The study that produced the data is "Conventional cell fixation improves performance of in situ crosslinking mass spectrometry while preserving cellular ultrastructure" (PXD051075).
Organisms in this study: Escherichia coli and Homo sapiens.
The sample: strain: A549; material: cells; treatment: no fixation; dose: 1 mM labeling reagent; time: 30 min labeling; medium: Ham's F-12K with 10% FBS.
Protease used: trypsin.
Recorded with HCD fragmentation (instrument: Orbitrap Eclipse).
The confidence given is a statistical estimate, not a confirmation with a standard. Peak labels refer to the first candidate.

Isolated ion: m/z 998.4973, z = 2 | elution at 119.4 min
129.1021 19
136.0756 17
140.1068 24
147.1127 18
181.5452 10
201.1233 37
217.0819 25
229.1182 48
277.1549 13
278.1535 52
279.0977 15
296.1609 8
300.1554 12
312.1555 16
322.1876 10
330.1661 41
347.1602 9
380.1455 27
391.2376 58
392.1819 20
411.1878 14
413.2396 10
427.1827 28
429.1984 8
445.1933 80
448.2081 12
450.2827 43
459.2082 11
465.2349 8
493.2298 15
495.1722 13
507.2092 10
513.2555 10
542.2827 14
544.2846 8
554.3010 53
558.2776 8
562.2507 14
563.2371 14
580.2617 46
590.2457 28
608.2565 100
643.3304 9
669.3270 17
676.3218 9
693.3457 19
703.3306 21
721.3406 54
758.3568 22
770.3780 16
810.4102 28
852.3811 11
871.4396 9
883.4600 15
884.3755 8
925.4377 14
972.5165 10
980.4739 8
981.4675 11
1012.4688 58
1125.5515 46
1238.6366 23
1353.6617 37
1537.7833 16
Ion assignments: 129.1021 (y1-H2O) | 147.1127 (y1) | 217.0819 (b2) | 312.1555 (b3-H2O) | 330.1661 (b3) | 411.1878 (int EK(+56.03)D-H2O) | 413.2396 (int K(+56.03)DI) | 429.1984 (int EK(+56.03)D) | 450.2827 (y3) | 459.2082 (b4) | 542.2827 (int DLEK(+56.03)) | 643.3304 (b5) | 758.3568 (b6) | 810.4102 (y7) | 871.4396 (b7) | 925.4377 (y8) | 1012.4688 (y9) | 1125.5515 (y10) | 1238.6366 (y11) | 1353.6617 (y12) | 1537.7833 (y13)
Rank 1: TDLEK(+56.03)DIISDTSGDFRK
ID confidence: probable, 90%
Runners-up: none found
Modifications: propionylation on K5; Explained intensity: 32%; Bonds covered: 11 of 16; Order taken from the database: T1-D2, T11-D14, F15-R16